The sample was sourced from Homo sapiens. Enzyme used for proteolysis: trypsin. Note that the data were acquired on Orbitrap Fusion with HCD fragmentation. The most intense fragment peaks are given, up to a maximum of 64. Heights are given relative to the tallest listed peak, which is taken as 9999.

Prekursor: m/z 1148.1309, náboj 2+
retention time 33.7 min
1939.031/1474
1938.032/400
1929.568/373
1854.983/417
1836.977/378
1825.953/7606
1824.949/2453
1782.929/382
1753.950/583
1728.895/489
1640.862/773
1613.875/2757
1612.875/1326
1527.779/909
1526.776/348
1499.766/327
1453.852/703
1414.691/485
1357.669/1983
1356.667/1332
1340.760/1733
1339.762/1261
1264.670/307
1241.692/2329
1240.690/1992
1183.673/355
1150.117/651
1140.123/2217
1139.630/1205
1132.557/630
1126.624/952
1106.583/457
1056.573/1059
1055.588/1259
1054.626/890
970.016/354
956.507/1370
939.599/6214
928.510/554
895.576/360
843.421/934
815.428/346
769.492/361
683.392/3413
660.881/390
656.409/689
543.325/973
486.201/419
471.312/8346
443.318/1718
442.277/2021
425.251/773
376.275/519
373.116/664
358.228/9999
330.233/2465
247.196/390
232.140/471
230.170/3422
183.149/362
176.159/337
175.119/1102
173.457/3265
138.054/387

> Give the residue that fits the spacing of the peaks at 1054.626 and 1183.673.
Gap: 129.047 | Match: glutamate (E) | Residue mass: 129.043

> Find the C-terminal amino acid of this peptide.
R, that is, arginine.

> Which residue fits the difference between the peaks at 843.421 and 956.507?
Observed 113.086, residue mass 113.084, matched to leucine or isoleucine (L/I).

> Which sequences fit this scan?
[TMT6plex]-QLPDC[Carbamidomethyl]IVGEDGLILTPLGR
Match probability: 0.99

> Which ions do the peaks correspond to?
175.119: y1, 230.170: cleaved tag, 232.140: y2, 330.233: a1, 358.228: b1, 373.116: int(PDC[Carbamidomethyl]), 425.251: y4-NH3, 442.277: y4, 443.318: a2, 471.312: b2, 486.201: int(LPDC[Carbamidomethyl]), 543.325: y5, 656.409: y6, 683.392: b4, 769.492: y7, 815.428: a5, 843.421: b5, 928.510: a6, 939.599: y9, 956.507: b6, 1054.626: y10, 1183.673: y11, 1240.690: y12, 1241.692: y12 isotope, 1339.762: y13, 1340.760: y13 isotope, 1356.667: b10, 1357.669: b10 isotope, 1526.776: b12, 1612.875: y15, 1824.949: y17, 1836.977: b15-NH3, 1938.032: y18

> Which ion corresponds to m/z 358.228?
It is b1 at m/z 358.228: the first residue (Q), charge 1+.